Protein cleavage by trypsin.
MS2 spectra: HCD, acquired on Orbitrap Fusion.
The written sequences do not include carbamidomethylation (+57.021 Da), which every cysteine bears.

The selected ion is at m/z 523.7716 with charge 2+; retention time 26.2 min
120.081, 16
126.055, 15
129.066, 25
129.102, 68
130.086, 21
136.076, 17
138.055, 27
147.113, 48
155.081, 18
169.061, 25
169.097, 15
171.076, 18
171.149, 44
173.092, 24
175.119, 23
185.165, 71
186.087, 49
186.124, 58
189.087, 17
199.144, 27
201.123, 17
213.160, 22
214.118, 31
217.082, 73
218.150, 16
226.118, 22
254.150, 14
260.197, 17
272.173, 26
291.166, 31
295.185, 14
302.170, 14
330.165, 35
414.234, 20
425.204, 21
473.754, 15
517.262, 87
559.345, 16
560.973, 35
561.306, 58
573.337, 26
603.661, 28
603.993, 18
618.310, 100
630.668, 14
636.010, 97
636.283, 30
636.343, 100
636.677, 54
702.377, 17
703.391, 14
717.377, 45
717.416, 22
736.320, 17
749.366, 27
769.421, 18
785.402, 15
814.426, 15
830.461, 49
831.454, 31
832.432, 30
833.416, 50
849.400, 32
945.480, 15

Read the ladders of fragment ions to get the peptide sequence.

The 2+ precursor ion, m/z 523.7716, has neutral mass 1045.529 Da.

y ladder, starting at 19.018 for water plus a proton, read from the C-terminus:
y1 147.113: +128.095 = K
y3 291.166: +144.053 = a gap that could be G + S
y5 517.262: +226.096 = a gap that could be E + P
y6 618.310: +101.048 = T
y7 717.377: +99.067 = V
y8 830.461: +113.084 = L/I
y9 945.480: +115.019 = D
Spacing between the final y ion and MH+: 101.06 = T

b-ion series, N-terminus onward, starting at 1.007 (a proton):
b2 217.082: +216.075 = a gap that could be D + T, or E + S
b3 330.165: +113.083 = L/I

Putting the steps together: TDLVT[226.096 Da][144.053 Da]K. This is not a full sequence. I and L are not distinguished.

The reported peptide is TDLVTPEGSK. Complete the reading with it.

Gap 226.096 -> PE (226.095)
Gap 144.053 -> GS (144.053)
Its calculated mass is 1045.529 Da, and the precursor gives 1045.529.

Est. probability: 99%
Peaks accounted for: 618.310 y6, 517.262 y5, 217.082 b2, 129.102 y1-H2O, 830.461 y8, 147.113 y1, 717.377 y7, 330.165 b3, 291.166 y3, 130.086 y1-NH3, 189.087 a2, 945.480 y9, 302.170 a3